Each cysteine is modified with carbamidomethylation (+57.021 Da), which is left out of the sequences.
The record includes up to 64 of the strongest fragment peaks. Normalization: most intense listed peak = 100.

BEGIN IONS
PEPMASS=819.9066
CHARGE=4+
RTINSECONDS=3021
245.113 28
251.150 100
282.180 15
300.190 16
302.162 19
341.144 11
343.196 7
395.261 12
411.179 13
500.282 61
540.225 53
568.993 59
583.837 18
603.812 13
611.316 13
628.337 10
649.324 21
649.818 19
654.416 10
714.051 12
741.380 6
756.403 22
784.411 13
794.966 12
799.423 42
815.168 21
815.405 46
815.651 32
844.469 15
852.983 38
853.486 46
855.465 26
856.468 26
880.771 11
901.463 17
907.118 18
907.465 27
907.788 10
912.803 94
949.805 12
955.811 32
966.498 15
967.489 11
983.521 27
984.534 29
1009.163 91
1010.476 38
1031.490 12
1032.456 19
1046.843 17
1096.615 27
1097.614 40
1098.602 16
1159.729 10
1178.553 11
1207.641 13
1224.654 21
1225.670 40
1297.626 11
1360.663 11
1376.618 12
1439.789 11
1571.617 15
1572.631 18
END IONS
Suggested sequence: HLCEPGADGAETFADGVPREGLSRQHVLTR isolated at M+1
Match confidence: 60%
Neutral mass: 3275.597 Da (M+1 peak)
Explained peaks:
251.150 → b2
341.144 → internal PGAD
411.179 → b3
540.225 → b4
568.993 → y15(3+)
583.837 → y10(2+)
799.423 → y22(3+)
815.168 → precursor-H2O(4+)
815.405 → precursor-NH3(4+)
815.651 → precursor-NH3(4+) iso1
844.469 → y15-NH3(2+)
852.983 → y15(2+)
853.486 → y15(2+) iso1
912.803 → y26(3+)
955.811 → y27(3+)
1009.163 → y28(3+)
1046.843 → y29(3+)
1571.617 → b15
1572.631 → b15 iso1
Likely also present: VVTIQLQVQQPQQK (2+, m/z 818.97): b3 300.190, y4 500.282, y5 628.337, b6 654.416, y6 756.403, y7 855.465, y8 983.521, y9 1096.615

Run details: Species: Homo sapiens. The sample: strain: U2OS; treatment: hydroxyurea; time: 24 h; extract: His10-SUMO-2 conjugate purification (denaturing). The protease used was trypsin. Fragmented using HCD.